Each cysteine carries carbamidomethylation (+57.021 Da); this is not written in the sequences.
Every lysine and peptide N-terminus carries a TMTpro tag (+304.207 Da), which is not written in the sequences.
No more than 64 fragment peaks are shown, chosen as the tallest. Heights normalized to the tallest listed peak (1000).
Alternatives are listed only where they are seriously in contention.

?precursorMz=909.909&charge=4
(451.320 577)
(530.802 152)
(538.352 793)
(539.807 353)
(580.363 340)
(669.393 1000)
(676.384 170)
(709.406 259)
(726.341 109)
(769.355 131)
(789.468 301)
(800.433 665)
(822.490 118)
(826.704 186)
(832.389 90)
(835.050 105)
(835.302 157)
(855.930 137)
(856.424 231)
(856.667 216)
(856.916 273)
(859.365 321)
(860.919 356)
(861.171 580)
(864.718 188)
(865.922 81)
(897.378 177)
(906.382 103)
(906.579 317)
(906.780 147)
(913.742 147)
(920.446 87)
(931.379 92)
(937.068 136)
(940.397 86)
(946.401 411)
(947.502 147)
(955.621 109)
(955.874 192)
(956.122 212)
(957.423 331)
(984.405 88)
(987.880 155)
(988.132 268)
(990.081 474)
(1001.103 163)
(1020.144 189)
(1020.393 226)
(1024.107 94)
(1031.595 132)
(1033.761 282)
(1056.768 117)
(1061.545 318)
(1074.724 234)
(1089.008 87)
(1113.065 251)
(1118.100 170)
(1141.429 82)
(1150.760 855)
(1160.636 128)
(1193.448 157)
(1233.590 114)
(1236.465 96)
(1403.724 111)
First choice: LEEIIEENES[Phospho]HTERT[Phospho]EGDNFMMSK (confidence 0.45) or LEEIIEENESHT[Phospho]ERT[Phospho]EGDNFMMSK (confidence 0.45) or LEEIIEENES[Phospho]HT[Phospho]ERTEGDNFMMSK (confidence 0.05)
Localization is not certain.
From protein: Uncharacterized protein (PF3D7_1227700, Q8I5E1)
Location: 201-224
Observed mass: 3635.607 Da
Interpreted peaks for the leading candidate: 451.320 = y1, 538.352 = y2, 669.393 = y3, 800.433 = y4, 947.502 = y5, 1061.545 = y6, 1233.590 = y8, 676.384 = b3, 789.468 = b4, 1031.595 = b6, 1160.636 = b7, 1403.724 = b9, 859.365 = b18 3+, 897.378 = b19 3+, 946.401 = b20 3+, 990.081 = b21 3+, 1033.761 = b22 3+, 906.382 = y12-NH3 2+, 855.930 = b12-H3PO4 2+, 920.446 = b13-H3PO4 2+, 1089.008 = b15-H3PO4 2+, 856.424 = b12-H3PO4 2+ isotope

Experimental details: The sample was prepared from Plasmodium falciparum 3D7. Recorded for this sample: strain: 3D7; material: schizonts; treatment: compound 2 for 2 h then washout for 15 min; extract: phosphopeptides (SMOAC TiO2 and Fe-NTA), high pH reversed-phase fraction; tmt mix: PKG-GFP control, pkg T695A and pkg T695E lines (rapamycin treated), 3 biological x 2 technical replicates; fraction: 4. Proteins were cut into peptides with trypsin. The mass spectrometer used was Orbitrap Eclipse, with CID as the fragmentation method.